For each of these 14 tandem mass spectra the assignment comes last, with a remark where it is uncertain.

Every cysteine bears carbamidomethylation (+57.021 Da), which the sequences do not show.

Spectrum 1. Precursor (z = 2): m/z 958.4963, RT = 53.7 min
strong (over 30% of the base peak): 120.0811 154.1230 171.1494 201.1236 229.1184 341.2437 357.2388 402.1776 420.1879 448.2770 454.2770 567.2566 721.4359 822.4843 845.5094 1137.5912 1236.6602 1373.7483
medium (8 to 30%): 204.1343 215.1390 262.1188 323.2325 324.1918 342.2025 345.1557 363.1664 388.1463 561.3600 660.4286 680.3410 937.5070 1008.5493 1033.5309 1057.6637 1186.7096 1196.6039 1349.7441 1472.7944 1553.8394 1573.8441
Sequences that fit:
1. [+43.0058]-AFTGFIVEADTPGIHIGK | highly likely
Modified residues: carbamylation on the N-terminus
Molecular formula: C88H134N22O26
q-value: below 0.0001
Measured neutral mass: 1914.978 Da
Labelled peaks: 120.08 = F immonium; 201.12 = int(VE-28); 204.13 = y2; 229.12 = int(VE); 262.12 = b2; 324.19 = int(IVE-18); 342.20 = int(IVE); 345.16 = b3-18; 363.17 = b3; 402.18 = b4-18; 420.19 = b4; 454.28 = y4; 567.26 = b5; 680.34 = b6; 721.44 = y7; 822.48 = y8; 937.51 = y9; 1008.55 = y10; 1137.59 = y11; 1236.66 = y12; 1349.74 = y13; 1553.84 = y15

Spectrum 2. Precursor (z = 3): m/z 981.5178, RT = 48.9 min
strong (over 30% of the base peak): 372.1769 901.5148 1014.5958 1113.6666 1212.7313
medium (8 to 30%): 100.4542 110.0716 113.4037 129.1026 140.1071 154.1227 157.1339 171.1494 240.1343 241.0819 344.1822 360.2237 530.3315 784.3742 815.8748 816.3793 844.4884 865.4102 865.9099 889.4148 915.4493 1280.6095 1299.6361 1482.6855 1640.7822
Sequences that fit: unassigned
Measured neutral mass: 2941.532 Da

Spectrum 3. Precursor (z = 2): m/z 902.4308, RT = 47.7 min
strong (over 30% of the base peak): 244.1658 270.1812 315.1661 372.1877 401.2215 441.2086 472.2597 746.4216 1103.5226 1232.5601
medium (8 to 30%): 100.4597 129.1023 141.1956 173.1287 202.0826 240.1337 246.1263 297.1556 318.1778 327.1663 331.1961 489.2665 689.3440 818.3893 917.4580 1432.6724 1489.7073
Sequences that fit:
1. [+43.0058]-ASLGSLEGEVEAEASSPK | highly likely
Modified residues: carbamylation on the N-terminus
Molecular formula: C74H122N20O32
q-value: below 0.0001
Measured neutral mass: 1802.847 Da
Labelled peaks: 129.10 = y1-18; 202.08 = b2; 244.17 = y2; 297.16 = b3-18; 315.17 = b3; 331.20 = y3; 372.19 = b4; 441.21 = b5-18; 489.27 = y5; 689.34 = y7; 818.39 = y8; 917.46 = y9; 1103.52 = y11; 1232.56 = y12; 1432.67 = y14; 1489.71 = y15

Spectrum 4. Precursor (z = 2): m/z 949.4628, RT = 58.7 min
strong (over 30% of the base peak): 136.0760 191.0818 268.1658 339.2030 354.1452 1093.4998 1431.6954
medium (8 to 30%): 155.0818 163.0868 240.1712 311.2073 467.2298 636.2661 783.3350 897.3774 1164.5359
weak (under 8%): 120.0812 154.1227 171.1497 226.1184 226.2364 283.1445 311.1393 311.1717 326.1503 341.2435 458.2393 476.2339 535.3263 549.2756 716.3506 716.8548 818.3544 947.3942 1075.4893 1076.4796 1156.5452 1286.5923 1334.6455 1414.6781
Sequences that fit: unknown
Measured neutral mass: 1896.911 Da

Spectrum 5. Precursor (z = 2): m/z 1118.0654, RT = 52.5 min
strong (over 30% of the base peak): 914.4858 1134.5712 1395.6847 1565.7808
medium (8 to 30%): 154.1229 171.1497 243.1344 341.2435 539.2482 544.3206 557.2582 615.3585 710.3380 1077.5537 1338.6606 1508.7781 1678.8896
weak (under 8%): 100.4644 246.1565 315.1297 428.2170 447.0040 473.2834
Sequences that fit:
1. ELENALGIGGFGYPAMAAINAR | almost certain
Modified residues: none
Molecular formula: C99H155N27O30S
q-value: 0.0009
Measured neutral mass: 2234.116 Da
Specificity: one end was not made by the enzyme
Labelled peaks: 243.13 = b2; 246.16 = y2; 315.13 = int(ENA); 428.22 = int(LENA); 473.28 = y4; 539.25 = b5-18; 544.32 = y5; 557.26 = b5; 615.36 = y6; 710.34 = b7-17; 914.49 = y9; 1077.55 = y10; 1134.57 = y11; 1338.66 = y13; 1395.68 = y14; 1508.78 = y15; 1565.78 = y16; 1678.89 = y17

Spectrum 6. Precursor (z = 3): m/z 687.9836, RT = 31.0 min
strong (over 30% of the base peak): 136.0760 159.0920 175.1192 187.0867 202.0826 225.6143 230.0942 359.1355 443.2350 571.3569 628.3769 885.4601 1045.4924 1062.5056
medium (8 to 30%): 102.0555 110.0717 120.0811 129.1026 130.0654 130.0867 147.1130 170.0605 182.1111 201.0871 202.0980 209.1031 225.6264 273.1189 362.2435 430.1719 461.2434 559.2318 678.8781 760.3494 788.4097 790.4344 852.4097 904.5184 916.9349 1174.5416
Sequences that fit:
1. [+43.0058]-WEALHAHECPCGPSLVR | highly likely
Modified residues: carbamylation on the N-terminus
Molecular formula: C88H132N28O26S2
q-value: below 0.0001
Measured neutral mass: 2060.929 Da
Labelled peaks: 102.06 = E immonium; 110.07 = H immonium; 159.09 = W immonium; 175.12 = y1; 201.09 = int(EA); 202.10 = a1; 209.10 = int(HA); 230.09 = b1; 359.14 = b2; 430.17 = b3; 443.24 = y8(2+); 571.36 = y5; 628.38 = y6; 760.35 = y13(2+); 788.41 = y7; 852.41 = y15(2+); 885.46 = y8; 916.93 = y16(2+); 1045.49 = y9; 1174.54 = y10

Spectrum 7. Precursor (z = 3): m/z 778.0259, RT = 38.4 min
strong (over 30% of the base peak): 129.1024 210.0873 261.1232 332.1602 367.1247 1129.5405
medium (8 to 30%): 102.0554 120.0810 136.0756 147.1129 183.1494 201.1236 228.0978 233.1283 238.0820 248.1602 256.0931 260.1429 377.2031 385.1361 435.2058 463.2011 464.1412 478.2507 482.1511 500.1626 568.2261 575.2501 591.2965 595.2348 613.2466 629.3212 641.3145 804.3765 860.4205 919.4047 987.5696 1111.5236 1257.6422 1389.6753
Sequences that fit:
1. N[-17.0265]GTEDLPYAMKPIDYYTETK | more likely than not
Measured neutral mass: 2331.056 Da
Labelled peaks: 102.06 = E immonium; 129.10 = y1-18; 136.08 = Y immonium; 147.11 = y1; 228.10 = a3; 233.13 = int(PY-28); 238.08 = b3-18; 248.16 = y2; 256.09 = b3; 260.14 = int(MK); 261.12 = int(PY); 332.16 = int(PYA); 367.12 = b4-18; 377.20 = y3; 385.14 = b4; 463.20 = int(PYAM); 478.25 = y4; 482.15 = b5-18; 500.16 = b5; 591.30 = int(PYAMK); 595.23 = b6-18; 613.25 = b6; 629.32 = y10(2+); 641.31 = y5; 804.38 = y6; 860.42 = y14(2+); 919.40 = y7; 1111.52 = y9-18; 1129.54 = y9; 1257.64 = y10

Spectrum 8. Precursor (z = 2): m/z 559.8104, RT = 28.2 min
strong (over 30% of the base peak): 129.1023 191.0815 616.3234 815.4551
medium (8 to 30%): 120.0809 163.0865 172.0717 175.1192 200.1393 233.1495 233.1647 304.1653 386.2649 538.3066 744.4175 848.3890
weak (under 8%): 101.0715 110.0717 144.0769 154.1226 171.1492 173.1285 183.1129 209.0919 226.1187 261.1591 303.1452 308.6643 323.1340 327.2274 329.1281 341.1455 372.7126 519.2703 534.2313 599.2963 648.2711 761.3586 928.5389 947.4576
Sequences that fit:
1. [+43.0058]-FIAKPCALR | highly likely
Modified residues: carbamylation on the N-terminus
Molecular formula: C50H83N15O12S
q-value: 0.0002
Measured neutral mass: 1117.606 Da
Labelled peaks: 120.08 = F immonium; 163.09 = a1; 175.12 = y1; 191.08 = b1; 200.14 = int(AK); 304.17 = b2; 308.66 = y5(2+); 329.13 = int(PCA); 372.71 = y6(2+); 519.27 = y4; 599.30 = y5-17; 616.32 = y5; 744.42 = y6; 815.46 = y7; 928.54 = y8

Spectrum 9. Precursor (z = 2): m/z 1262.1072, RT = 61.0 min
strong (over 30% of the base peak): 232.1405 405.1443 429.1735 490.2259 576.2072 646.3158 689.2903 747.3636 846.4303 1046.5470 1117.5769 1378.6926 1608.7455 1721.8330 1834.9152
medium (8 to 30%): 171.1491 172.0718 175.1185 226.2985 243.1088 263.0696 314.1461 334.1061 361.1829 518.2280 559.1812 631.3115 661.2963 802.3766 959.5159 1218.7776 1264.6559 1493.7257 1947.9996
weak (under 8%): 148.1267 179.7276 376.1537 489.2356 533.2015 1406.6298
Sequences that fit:
1. [+43.0058]-QAADM[+15.9949]ILLDDNFASIVTGVEEGR | highly likely
Modified residues: carbamylation on the N-terminus and oxidation on M5
Molecular formula: C106H171N29O40S
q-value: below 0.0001
Measured neutral mass: 2522.200 Da
Labelled peaks: 172.07 = b1; 175.12 = y1; 232.14 = y2; 243.11 = b2; 263.07 = int(DM[+15.9949]); 314.15 = b3; 334.11 = int(ADM[+15.9949]); 361.18 = y3; 376.15 = int(DM[+15.9949]I); 405.14 = int(AADM[+15.9949]); 429.17 = b4; 489.24 = int(DM[+15.9949]IL); 490.23 = y4; 559.18 = b5-17; 576.21 = b5; 646.32 = y6; 661.30 = a6; 689.29 = b6; 747.36 = y7; 802.38 = b7; 846.43 = y8; 959.52 = y9; 1046.55 = y10; 1117.58 = y11; 1264.66 = y12; 1378.69 = y13; 1406.63 = b12; 1493.73 = y14; 1608.75 = y15; 1721.83 = y16; 1834.92 = y17; 1948.00 = y18

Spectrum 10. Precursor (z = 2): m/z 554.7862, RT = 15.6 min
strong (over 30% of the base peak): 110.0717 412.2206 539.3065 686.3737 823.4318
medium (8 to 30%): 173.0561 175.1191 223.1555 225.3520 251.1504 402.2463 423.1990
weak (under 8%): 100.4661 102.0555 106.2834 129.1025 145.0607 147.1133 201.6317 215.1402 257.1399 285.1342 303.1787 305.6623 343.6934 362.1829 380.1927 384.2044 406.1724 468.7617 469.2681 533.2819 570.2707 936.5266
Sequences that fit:
1. [+43.0058]-EIHFHVQR | highly likely
Modified residues: carbamylation on the N-terminus
Molecular formula: C49H73N17O13
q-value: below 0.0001
Measured neutral mass: 1107.558 Da
Labelled peaks: 102.06 = E immonium; 110.07 = H immonium; 145.06 = a1; 173.06 = b1; 175.12 = y1; 223.16 = int(IH-28); 251.15 = int(IH); 257.14 = int(HF-28); 285.13 = int(HF); 303.18 = y2; 343.69 = y5(2+); 384.20 = int(FHV); 402.25 = y3; 412.22 = y6(2+); 423.20 = b3; 468.76 = y7(2+); 539.31 = y4; 570.27 = b4; 686.37 = y5; 823.43 = y6; 936.53 = y7

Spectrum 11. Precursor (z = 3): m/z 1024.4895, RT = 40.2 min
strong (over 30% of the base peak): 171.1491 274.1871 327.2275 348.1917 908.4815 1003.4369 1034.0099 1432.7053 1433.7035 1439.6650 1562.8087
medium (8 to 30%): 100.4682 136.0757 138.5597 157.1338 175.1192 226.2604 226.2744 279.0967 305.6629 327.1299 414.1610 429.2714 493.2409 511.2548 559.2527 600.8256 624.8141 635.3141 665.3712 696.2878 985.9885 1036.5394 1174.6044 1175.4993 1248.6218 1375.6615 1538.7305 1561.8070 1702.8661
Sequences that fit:
1. ESLDPSNLM[+15.9949]PPPNQTPSPDQPFTLSTSR via the M+2 peak | about even
Measured neutral mass: 3070.447 Da (M+2 peak)
Labelled peaks: 175.12 = y1; 414.16 = int(DPSN); 559.25 = int(PSNLM[+15.9949]); 624.81 = y11(2+); 635.31 = int(PPPNQT); 908.48 = y8; 1003.44 = b9; 1034.01 = y19(2+); 1036.54 = y9; 1248.62 = y11; 1432.71 = y13; 1433.70 = y13+i

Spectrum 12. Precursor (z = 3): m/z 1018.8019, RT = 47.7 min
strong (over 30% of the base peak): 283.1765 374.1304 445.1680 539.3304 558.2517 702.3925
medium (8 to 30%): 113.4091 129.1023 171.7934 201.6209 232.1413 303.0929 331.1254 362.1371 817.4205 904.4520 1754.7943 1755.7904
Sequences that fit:
1. [+43.0058]-SGDAAIVDM[+15.9949]VPGKPMCVESFSDYPPLGR | less likely
Measured neutral mass: 3053.384 Da
Labelled peaks: 232.14 = y2; 283.18 = int(PGK); 303.09 = b3; 362.14 = int(VDM[+15.9949]); 374.13 = b4; 445.17 = b5; 539.33 = y5; 558.25 = b6; 702.39 = y6; 817.42 = y7; 904.45 = y8; 1754.79 = y15; 1755.79 = y15+i

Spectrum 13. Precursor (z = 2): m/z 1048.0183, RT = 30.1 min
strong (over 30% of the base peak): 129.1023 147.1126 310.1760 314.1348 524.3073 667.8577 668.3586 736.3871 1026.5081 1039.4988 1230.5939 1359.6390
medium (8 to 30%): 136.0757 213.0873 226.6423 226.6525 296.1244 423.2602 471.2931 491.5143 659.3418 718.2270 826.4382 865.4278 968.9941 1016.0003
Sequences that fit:
1. [+43.0058]-DVTRPTITTSDEPDTLYK | less likely
Measured neutral mass: 2094.022 Da
Labelled peaks: 129.10 = y1-18; 136.08 = Y immonium; 147.11 = y1; 213.09 = int(PD); 296.12 = int(PDT-18); 310.18 = y2; 314.13 = int(PDT); 423.26 = y3; 524.31 = y4; 736.39 = y6; 826.44 = b7; 865.43 = y7; 968.99 = y17(2+); 1039.50 = parent-17(2+); 1230.59 = b11; 1359.64 = b12

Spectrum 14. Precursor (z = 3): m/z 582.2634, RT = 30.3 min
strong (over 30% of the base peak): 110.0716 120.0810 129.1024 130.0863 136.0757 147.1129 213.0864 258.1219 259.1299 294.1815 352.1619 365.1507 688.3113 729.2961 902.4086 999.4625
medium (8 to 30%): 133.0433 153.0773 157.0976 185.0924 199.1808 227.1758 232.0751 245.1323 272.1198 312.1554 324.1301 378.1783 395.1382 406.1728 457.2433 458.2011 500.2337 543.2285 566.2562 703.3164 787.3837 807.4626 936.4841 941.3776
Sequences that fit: unidentified
Measured neutral mass: 1743.768 Da

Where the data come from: Species: Mus musculus. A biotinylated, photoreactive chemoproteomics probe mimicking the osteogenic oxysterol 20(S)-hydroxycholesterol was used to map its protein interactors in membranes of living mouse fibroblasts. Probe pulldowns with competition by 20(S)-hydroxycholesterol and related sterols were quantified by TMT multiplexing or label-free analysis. Experimental condition: strain: NIH3T3; material: cell lysate; extract: biotinylated 20(S)-hydroxycholesterol probe pulldown. The protease used was trypsin. The peptide ions were fragmented by HCD.